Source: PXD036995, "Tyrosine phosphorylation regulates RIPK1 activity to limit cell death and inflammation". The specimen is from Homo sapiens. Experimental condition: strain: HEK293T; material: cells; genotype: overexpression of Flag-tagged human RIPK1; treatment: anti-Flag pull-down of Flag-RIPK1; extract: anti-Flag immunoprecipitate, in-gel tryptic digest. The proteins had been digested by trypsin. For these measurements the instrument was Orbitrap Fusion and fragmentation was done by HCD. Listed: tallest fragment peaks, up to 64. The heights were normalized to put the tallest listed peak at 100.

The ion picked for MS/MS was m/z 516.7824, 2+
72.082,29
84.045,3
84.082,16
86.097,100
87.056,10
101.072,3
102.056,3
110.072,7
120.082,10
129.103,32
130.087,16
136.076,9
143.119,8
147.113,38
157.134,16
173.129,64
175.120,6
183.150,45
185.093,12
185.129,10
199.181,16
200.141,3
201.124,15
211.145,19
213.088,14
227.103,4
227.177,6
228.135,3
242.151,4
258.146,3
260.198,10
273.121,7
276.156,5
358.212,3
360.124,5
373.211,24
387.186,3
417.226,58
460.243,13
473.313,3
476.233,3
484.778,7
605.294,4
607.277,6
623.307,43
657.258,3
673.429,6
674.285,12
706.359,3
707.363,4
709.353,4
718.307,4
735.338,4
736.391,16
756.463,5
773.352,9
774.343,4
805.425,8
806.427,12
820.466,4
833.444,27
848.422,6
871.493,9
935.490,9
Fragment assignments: V immonium = 72.082, K-NH3 immonium = 84.082, L/I immonium = 86.097, N immonium = 87.056, y1-H2O = 129.103, y1-NH3 = 130.087, y1 = 147.113, a2 = 185.093, b2 = 213.088, y2 = 260.198, b3 = 360.124, y4 = 473.313, p-CH4SO(2+) = 484.778, b6-NH3 = 657.258, y6 = 673.429, b6 = 674.285, b7-CH4SO = 709.353, y7-CH4SO = 756.463, b7 = 773.352, y7 = 820.466, y8-CH4SO = 871.493, y8 = 935.490
Putative IDs:
* PDM[+15.9949]SLNVIK 0.90
Molecular formula: C44H77N11O15S
Error: +17.5 ppm
Share of listed intensity explained: 41%
Bonds covered: 7 of 8
Protein match: Receptor-interacting serine/threonine-protein kinase 1 (RIPK1, Q13546)
Residues: 3-11
Taxon: Homo sapiens
Precursor neutral mass: 1031.550 Da
Order not shown by the fragments: S4-L5